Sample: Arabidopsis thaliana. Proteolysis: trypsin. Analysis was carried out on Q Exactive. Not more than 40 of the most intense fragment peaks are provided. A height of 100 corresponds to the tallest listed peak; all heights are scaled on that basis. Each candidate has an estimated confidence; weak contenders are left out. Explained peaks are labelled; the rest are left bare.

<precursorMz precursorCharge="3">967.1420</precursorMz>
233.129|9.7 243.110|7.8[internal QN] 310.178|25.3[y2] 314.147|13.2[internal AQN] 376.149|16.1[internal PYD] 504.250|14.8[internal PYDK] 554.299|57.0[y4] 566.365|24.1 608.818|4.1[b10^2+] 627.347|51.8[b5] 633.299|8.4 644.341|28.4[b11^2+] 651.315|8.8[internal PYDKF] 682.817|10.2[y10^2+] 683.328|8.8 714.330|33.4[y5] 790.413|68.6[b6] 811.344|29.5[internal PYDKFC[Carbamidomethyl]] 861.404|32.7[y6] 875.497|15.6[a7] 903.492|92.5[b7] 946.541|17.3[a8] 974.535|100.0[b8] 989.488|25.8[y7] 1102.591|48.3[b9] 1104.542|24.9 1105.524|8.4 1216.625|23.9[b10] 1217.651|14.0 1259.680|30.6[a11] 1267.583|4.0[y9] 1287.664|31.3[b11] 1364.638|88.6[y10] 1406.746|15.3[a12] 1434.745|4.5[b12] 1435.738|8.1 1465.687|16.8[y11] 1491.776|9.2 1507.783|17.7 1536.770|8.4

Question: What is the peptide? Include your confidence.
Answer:
1. LLREDYLAQNAFTPYDKFC[Carbamidomethyl]PFYK | secure

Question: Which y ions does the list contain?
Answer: y2, y4, y5, y6, y7, y9, y10 and y11.

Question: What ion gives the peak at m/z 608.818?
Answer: m/z 608.818 = b10^2+; the first 10 residues (LLREDYLAQN), charge 2+.

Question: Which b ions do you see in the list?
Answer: b5, b6, b7, b8, b9, b10, b11 and b12.